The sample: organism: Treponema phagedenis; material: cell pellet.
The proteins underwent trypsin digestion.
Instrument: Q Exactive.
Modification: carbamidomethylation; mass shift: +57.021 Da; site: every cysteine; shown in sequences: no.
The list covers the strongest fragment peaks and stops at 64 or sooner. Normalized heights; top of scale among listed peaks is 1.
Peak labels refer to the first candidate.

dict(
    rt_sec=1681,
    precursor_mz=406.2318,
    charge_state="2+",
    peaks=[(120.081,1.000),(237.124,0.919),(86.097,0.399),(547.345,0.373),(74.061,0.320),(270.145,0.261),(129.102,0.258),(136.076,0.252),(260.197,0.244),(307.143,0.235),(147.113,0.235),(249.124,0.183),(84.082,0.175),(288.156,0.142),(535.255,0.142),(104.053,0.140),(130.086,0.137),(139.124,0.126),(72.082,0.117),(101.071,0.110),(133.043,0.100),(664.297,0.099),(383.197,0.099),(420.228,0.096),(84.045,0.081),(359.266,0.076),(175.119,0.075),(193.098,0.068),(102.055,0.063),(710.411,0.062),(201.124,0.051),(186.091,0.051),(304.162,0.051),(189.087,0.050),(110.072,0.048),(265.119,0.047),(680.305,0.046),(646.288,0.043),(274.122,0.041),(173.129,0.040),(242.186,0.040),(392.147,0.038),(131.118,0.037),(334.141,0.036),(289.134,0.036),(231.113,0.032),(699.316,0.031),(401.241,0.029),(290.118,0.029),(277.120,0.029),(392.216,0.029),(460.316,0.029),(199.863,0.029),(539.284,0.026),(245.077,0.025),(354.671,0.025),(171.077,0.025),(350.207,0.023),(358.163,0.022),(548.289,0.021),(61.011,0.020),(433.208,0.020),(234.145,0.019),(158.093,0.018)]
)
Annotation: 72.082 -> immonium V, 74.061 -> a1, 84.082 -> immonium K-NH3, 86.097 -> immonium L/I, 129.102 -> y1-H2O, 130.086 -> y1-NH3, 136.076 -> immonium Y, 147.113 -> y1, 171.077 -> internal ST-H2O, 173.129 -> internal TV-CO, 189.087 -> internal ST, 201.124 -> internal TV, 237.124 -> a2, 242.186 -> y2-H2O, 260.197 -> y2, 265.119 -> b2, 270.145 -> internal STV-H2O, 288.156 -> internal STV, 334.141 -> b3-H2O, 359.266 -> y3, 401.241 -> internal STVL, 460.316 -> y4, 547.345 -> y5, 710.411 -> y6
Putative peptide: TYSTVLK (confidence 0.99)
Mass error: +0.4 ppm | Explained intensity: 56% | Bond coverage: 6 of 6 | Precursor neutral mass: 810.449 Da